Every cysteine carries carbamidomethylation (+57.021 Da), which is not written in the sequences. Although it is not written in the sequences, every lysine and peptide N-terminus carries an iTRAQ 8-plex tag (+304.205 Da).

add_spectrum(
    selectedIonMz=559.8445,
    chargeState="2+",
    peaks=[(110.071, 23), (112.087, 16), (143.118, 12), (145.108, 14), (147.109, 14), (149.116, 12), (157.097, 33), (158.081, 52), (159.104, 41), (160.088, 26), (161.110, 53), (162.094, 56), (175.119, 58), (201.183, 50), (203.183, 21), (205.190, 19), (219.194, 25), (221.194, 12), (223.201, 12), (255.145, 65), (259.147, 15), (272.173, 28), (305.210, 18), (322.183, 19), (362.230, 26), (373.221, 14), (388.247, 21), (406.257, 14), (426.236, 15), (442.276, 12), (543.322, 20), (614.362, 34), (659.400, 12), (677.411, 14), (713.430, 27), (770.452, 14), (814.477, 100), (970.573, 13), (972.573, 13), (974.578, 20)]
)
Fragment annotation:
mz,ion
112.087,R-NH3 immonium
175.119,y1
255.145,y2-NH3
272.173,y2
305.210,tag ion
406.257,b1
442.276,y4
543.322,y5
614.362,y6
659.400,b4-H2O
677.411,b4
713.430,y7
Potential peptides:
1. TVATAVPR (confidence 99%)
Elemental formula: C42[13C]7H87N14[15N]O14; Theoretical neutral mass: 1117.6762 Da; Precursor mass error: -1.6 ppm; Intensity explained: 30%; Bonds covered: 6 of 7; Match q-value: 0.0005; Source protein: Delta(14)-sterol reductase ERG24 (PTTT1_LOCUS21086, A0A8J9T2J9); Order not fixed by the main ion series: A5-V6

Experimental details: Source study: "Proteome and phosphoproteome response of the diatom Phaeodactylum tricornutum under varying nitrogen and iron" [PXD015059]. Taxon: Phaeodactylum tricornutum. Sample conditions: material: cells. Digest: trypsin. For these measurements the instrument was LTQ Orbitrap Velos.